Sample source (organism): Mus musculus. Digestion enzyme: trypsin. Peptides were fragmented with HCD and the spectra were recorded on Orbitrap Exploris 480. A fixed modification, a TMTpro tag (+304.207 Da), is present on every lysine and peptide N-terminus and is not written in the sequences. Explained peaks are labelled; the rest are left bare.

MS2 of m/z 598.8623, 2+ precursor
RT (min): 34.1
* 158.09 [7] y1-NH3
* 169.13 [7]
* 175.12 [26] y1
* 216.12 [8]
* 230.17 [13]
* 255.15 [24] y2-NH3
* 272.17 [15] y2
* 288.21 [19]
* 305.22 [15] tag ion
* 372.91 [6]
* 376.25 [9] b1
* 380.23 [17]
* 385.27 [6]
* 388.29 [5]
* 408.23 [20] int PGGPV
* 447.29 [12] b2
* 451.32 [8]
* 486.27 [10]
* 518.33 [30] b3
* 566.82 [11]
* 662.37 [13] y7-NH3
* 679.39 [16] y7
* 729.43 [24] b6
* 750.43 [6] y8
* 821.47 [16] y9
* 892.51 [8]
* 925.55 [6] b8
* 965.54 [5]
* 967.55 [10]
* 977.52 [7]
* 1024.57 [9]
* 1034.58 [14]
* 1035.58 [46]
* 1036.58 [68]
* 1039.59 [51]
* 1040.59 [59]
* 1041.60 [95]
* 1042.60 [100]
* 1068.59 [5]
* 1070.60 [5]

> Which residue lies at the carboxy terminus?
R, arginine.

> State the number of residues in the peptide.
Residue count: 10.

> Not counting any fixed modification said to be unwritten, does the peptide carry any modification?
The answer is no.

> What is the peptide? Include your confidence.
1. AAAPGGPVPR, 0.99

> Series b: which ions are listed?
b1, b2, b3, b6 and b8.